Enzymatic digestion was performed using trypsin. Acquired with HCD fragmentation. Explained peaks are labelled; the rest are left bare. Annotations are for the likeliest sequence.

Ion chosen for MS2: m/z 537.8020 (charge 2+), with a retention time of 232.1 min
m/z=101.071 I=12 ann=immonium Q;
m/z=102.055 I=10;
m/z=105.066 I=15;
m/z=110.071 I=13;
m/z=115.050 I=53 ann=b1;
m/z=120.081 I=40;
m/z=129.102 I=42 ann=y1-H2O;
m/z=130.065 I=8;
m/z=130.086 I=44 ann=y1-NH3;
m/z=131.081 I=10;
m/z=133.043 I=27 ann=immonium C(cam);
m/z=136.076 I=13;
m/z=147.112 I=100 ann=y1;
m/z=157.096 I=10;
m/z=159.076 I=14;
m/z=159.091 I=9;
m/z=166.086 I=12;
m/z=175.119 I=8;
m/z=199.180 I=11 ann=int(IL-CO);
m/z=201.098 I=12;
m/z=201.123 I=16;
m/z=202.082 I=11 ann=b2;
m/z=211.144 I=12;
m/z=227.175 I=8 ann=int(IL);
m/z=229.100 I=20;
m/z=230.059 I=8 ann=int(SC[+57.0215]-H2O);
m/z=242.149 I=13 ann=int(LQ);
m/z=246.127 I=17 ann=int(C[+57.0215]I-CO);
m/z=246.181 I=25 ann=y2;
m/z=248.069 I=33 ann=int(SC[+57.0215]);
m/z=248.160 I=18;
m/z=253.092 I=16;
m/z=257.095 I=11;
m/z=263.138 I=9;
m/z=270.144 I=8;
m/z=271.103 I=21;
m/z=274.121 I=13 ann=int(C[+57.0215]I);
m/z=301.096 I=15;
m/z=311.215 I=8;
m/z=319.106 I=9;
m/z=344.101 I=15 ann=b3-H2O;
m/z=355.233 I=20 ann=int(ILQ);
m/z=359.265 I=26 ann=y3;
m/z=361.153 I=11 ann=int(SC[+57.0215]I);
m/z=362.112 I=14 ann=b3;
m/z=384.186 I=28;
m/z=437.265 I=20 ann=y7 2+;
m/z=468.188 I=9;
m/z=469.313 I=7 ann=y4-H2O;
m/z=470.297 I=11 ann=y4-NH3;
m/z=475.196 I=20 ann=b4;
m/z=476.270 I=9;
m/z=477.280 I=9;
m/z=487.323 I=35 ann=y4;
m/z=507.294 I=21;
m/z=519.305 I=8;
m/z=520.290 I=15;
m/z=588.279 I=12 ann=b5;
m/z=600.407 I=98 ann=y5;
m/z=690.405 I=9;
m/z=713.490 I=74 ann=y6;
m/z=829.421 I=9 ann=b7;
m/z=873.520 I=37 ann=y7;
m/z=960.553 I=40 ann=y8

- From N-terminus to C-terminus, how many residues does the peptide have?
  Number of residues: 9.

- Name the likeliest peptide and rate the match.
  * [+43.0058]-ASC[+57.0215]ILQLVK (prob. 99%)